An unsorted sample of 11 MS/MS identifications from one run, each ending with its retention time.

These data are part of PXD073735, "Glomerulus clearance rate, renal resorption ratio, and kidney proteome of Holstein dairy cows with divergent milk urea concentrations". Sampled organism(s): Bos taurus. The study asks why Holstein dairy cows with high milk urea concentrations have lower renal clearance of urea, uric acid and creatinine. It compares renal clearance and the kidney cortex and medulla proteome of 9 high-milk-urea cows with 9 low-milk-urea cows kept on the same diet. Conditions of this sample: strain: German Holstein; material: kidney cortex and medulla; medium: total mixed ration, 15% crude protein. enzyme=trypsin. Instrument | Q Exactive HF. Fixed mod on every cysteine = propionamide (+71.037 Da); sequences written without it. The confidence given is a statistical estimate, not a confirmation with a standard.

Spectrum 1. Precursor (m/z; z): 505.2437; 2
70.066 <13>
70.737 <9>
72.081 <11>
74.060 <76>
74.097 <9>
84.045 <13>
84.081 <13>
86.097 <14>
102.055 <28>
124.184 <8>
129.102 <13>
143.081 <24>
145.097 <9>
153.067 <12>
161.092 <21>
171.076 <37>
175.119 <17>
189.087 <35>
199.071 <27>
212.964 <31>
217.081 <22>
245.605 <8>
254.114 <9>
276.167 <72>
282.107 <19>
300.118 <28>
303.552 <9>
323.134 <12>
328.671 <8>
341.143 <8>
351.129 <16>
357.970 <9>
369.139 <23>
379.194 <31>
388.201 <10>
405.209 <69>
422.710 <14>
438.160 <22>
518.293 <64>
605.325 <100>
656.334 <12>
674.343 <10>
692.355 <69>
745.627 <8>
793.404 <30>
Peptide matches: {"ESTSSLETR": 0.99}
Fragment annotation:
- 175.119: y1
- 276.167: y2
- 405.209: y3
- 518.293: y4
- 605.325: y5
- 692.355: y6
- 793.404: y7
- 217.081: b2
- 674.343: y6-H2O
- 388.201: y7-H2O++
- 199.071: b2-H2O
- 300.118: b3-H2O
- 102.055: a1
- 189.087: a2
- 74.060: Imm-T
- 84.045: Imm-E-H2O
- 86.097: Imm-L/I
tR = 15.1 min

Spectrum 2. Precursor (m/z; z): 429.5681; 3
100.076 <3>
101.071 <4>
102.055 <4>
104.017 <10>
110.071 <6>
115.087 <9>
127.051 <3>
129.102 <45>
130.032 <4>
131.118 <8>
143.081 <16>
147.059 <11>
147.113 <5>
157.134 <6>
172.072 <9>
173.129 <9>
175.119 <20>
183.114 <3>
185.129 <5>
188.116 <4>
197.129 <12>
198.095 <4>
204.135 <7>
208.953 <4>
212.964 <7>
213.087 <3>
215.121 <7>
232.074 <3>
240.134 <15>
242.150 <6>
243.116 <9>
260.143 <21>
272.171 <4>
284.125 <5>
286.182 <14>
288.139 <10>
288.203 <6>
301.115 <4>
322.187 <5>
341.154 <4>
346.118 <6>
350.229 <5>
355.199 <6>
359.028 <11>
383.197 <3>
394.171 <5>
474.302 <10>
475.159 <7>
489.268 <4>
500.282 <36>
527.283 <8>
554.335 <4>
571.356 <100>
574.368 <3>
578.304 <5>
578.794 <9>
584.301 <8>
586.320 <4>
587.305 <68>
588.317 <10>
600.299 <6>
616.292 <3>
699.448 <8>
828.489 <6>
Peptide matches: {"LCGNEKPSVIR": 0.99}
Fragment annotation:
- 175.119: y1
- 288.203: y2
- 474.302: y4
- 571.356: y5
- 286.182: y5++
- 699.448: y6
- 350.229: y6++
- 828.489: y7
- 500.282: y9++
- 587.305: y10++
- 288.139: b2
- 554.335: y5-NH3
- 578.304: y10-H2O++
- 578.794: y10-NH3++
- 260.143: a2
- 172.072: int GN
- 232.074: int CG
- 301.115: int GNE
- 346.118: int CGN
- 355.199: int EKP
- 475.159: int CGNE
- 102.055: Imm-E
tR = 22.5 min

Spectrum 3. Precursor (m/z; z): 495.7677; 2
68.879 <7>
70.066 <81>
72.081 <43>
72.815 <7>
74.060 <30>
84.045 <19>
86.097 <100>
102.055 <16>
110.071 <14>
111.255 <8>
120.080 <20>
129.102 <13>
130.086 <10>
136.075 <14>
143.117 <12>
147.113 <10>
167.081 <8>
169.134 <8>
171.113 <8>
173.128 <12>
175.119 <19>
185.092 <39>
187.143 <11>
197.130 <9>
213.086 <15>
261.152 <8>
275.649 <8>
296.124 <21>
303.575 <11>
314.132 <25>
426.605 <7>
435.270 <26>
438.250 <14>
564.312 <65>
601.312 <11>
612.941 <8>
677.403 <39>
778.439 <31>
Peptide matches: {"DPTLEFLR": 0.99}
Fragment annotation:
- 175.119: y1
- 435.270: y3
- 564.312: y4
- 677.403: y5
- 778.439: y6
- 438.250: y7++
- 213.086: b2
- 314.132: b3
- 296.124: b3-H2O
- 185.092: a2
- 70.066: Imm-P
- 74.060: Imm-T
- 84.045: Imm-E-H2O
- 86.097: Imm-L/I
- 102.055: Imm-E
- 120.080: Imm-F
tR = 63.2 min

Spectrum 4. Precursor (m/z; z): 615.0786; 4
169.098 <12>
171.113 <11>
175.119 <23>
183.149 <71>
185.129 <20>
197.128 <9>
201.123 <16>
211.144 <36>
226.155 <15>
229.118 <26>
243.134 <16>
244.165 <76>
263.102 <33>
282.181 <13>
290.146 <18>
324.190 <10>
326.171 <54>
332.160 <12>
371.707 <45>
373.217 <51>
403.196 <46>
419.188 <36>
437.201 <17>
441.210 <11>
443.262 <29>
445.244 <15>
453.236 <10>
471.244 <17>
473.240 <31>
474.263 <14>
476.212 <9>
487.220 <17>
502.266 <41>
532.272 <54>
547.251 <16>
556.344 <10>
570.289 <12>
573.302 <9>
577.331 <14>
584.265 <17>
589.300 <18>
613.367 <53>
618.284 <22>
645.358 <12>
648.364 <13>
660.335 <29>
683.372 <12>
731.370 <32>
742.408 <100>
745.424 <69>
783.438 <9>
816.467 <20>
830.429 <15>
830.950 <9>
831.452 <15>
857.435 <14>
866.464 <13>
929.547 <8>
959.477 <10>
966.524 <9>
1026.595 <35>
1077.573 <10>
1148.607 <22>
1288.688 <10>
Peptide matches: {"IAAFADAAVEPIDFPLAPAYAVPK": 0.90}
Fragment annotation:
- 244.165: y2
- 577.331: y5
- 648.364: y6
- 745.424: y7
- 373.217: y7++
- 816.467: y8
- 929.547: y9
- 1026.595: y10
- 1288.688: y12
- 185.129: b2
- 474.263: b5
- 589.300: b6
- 660.335: b7
- 731.370: b8
- 830.429: b9
- 959.477: b10
- 226.155: y2-H2O
- 282.181: int PLA
- 290.146: int AAF
- 326.171: int VEP
- 332.160: int PAY
- 403.196: int APAY
- 473.240: int PIDF
- 502.266: int PAYAV
- 570.289: int PIDFP
- 683.372: int PIDFPL
tR = 81.5 min

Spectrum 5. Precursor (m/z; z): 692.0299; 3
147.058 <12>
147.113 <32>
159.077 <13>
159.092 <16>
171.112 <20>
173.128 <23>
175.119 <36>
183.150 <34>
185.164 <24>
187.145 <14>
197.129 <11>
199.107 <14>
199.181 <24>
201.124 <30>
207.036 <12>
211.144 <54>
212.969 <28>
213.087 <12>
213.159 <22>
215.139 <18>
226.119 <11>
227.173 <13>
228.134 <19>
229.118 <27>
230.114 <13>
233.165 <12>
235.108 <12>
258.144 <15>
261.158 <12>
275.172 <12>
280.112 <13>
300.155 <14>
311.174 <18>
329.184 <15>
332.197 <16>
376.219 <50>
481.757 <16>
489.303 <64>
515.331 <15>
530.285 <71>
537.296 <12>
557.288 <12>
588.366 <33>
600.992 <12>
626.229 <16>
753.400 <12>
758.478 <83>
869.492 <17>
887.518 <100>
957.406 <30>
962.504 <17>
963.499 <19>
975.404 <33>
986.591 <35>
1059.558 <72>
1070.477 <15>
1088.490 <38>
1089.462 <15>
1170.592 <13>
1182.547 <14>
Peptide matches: {"LGGTIDDCELVEGLVLTQK": 0.99}
Fragment annotation:
- 147.113: y1
- 275.172: y2
- 376.219: y3
- 489.303: y4
- 588.366: y5
- 758.478: y7
- 887.518: y8
- 986.591: y9
- 171.112: b2
- 228.134: b3
- 329.184: b4
- 557.288: b6
- 975.404: b9
- 1088.490: b10
- 258.144: y2-NH3
- 311.174: b4-H2O
- 957.406: b9-H2O
- 1070.477: b10-H2O
- 159.077: int GT
- 185.164: int LV-CO
- 187.145: int TI-CO
- 197.129: int TI-H2O
- 201.124: int ID-CO
- 213.159: int LV
- 215.139: int TI
- 229.118: int ID
- 230.114: int TQ
- 300.155: int EGL
tR = 78.8 min

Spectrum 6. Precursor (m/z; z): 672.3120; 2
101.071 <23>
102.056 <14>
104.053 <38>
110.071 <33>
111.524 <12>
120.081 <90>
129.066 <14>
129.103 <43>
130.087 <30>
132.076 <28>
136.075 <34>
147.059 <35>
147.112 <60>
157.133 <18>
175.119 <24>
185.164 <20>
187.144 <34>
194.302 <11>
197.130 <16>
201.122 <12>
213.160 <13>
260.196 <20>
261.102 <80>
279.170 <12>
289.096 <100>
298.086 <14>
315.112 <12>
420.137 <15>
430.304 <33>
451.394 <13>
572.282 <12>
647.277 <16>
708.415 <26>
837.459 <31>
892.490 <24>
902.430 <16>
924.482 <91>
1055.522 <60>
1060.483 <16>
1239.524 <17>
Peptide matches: {"NCMSEFMGLIK": 0.99}
Fragment annotation:
- 147.112: y1
- 260.196: y2
- 430.304: y4
- 708.415: y6
- 837.459: y7
- 924.482: y8
- 1055.522: y9
- 289.096: b2
- 420.137: b3
- 129.103: y1-H2O
- 130.087: y1-NH3
- 261.102: a2
- 102.056: Imm-E
- 104.053: Imm-M
- 120.081: Imm-F
tR = 70.0 min

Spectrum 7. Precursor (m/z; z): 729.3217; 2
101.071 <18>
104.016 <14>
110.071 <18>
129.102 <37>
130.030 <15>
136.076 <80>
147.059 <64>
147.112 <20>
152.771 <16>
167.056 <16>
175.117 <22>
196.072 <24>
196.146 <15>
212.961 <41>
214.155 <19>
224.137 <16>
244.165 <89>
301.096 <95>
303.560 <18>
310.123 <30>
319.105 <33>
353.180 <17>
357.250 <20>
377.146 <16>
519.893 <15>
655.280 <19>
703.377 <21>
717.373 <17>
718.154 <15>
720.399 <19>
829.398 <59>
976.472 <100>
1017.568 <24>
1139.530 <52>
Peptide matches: {"GSCYFDENNLPK": 0.99}
Fragment annotation:
- 147.112: y1
- 244.165: y2
- 357.250: y3
- 829.398: y7
- 976.472: y8
- 1139.530: y9
- 319.105: b3
- 129.102: y1-H2O
- 301.096: b3-H2O
- 136.076: Imm-Y
tR = 45.5 min

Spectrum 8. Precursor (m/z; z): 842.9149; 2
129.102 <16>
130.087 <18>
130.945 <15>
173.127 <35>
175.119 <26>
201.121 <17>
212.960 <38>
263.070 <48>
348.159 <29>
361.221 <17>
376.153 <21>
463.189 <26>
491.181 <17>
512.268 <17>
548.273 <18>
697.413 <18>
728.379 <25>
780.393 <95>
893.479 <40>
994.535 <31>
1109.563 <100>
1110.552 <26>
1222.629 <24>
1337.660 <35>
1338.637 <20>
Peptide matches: {"TVM[Oxidation]DIDTLGTFNVSR": 0.99}
Fragment annotation:
- 175.119: y1
- 361.221: y3
- 780.393: y7
- 893.479: y8
- 994.535: y9
- 1109.563: y10
- 1222.629: y11
- 1337.660: y12
- 201.121: b2
- 348.159: b3
- 463.189: b4
- 512.268: b5-CH4SO
- 173.127: a2
- 263.070: int M[Oxidation]D
- 376.153: int M[Oxidation]DI
- 491.181: int M[Oxidation]DID
tR = 61.0 min

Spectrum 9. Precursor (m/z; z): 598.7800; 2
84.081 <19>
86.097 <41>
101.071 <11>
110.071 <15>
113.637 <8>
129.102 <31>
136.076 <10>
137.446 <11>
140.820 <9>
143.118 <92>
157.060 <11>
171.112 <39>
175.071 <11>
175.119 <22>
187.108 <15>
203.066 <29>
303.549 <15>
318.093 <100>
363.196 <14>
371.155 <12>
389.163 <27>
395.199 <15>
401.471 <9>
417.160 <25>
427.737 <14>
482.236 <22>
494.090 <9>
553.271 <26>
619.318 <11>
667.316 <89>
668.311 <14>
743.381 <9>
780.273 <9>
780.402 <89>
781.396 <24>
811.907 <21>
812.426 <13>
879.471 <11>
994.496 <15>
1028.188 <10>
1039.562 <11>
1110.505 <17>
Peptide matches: {"SDDVINASGYR": 0.99}
Fragment annotation:
- 175.119: y1
- 395.199: y3
- 482.236: y4
- 553.271: y5
- 667.316: y6
- 780.402: y7
- 879.471: y8
- 994.496: y9
- 203.066: b2
- 318.093: b3
- 417.160: b4
- 175.071: a2
- 389.163: a4
- 86.097: Imm-L/I
- 136.076: Imm-Y
tR = 34.1 min

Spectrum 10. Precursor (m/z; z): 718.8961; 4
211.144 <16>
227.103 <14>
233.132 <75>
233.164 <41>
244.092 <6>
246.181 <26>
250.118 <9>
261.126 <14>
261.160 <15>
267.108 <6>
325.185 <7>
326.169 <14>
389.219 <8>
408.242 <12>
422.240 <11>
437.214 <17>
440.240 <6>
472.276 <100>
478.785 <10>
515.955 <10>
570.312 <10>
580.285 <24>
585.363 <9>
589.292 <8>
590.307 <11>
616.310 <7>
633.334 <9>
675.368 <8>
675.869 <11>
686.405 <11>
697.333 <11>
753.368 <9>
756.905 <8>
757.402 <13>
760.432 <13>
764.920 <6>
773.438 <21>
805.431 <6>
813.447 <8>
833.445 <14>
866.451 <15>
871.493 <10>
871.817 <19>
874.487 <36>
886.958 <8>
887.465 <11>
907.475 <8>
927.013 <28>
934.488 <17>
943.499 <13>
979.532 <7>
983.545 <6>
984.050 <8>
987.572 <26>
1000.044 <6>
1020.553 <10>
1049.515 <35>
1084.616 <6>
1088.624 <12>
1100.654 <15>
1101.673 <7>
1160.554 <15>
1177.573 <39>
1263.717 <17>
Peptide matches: {"M[Oxidation]IGLEHPLIPVQHQYIITSTIPEVK": 0.99}
Fragment annotation:
- 246.181: y2
- 472.276: y4
- 585.363: y5
- 686.405: y6
- 773.438: y7
- 874.487: y8
- 987.572: y9
- 1100.654: y10
- 1263.717: y11
- 764.920: y13++
- 927.013: y16++
- 983.545: y17++
- 1088.624: y19++
- 871.493: y23+++
- 261.126: b2
- 697.333: b6
- 907.475: b8
- 1020.553: b9
- 805.431: b14++
- 886.958: b15++
- 943.499: b16++
- 1000.044: b17++
- 833.445: b22+++
- 633.334: b6-CH4SO
- 934.488: b16-H2O++
- 233.132: a2
- 211.144: int PL
- 227.103: int PE
- 267.108: int EH
- 325.185: int PVQ
- 326.169: int PEV
- 437.214: int GLEH
- 590.307: int PVQHQ
- 753.368: int PVQHQY
- 887.465: b15++ M+1
- 984.050: y17++ M+1
tR = 72.9 min

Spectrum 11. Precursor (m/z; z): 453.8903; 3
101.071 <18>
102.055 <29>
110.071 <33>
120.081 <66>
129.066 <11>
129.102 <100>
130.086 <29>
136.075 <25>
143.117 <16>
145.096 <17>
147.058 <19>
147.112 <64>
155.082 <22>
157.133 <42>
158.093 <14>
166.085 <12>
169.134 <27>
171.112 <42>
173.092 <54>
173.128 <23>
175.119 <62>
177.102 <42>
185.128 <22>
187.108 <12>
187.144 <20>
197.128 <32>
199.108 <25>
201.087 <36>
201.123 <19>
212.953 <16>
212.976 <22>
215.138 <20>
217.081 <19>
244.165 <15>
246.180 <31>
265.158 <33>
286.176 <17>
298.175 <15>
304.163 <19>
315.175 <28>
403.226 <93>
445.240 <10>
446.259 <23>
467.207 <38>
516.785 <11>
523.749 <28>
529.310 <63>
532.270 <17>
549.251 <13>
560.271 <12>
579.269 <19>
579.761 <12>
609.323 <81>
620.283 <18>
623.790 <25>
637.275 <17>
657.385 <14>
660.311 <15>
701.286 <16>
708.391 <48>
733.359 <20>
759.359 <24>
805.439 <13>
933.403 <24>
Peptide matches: {"IAELCDDPKER": 0.99}
Fragment annotation:
- 175.119: y1
- 304.163: y2
- 529.310: y4
- 265.158: y4++
- 759.359: y6
- 933.403: y7
- 467.207: y7++
- 523.749: y8++
- 623.790: y10++
- 185.128: b2
- 158.093: y1-NH3
- 579.269: y9-H2O++
- 579.761: y9-NH3++
- 157.133: a2
- 286.176: a3
- 102.055: Imm-E
Another precursor seems to contribute: TPVYAEVK [z=2] - y1 147.112, b2 199.108, y2 246.180, b3 298.175, y4 446.259, y5 609.323, y6 708.391, y7 805.439
tR = 25.6 min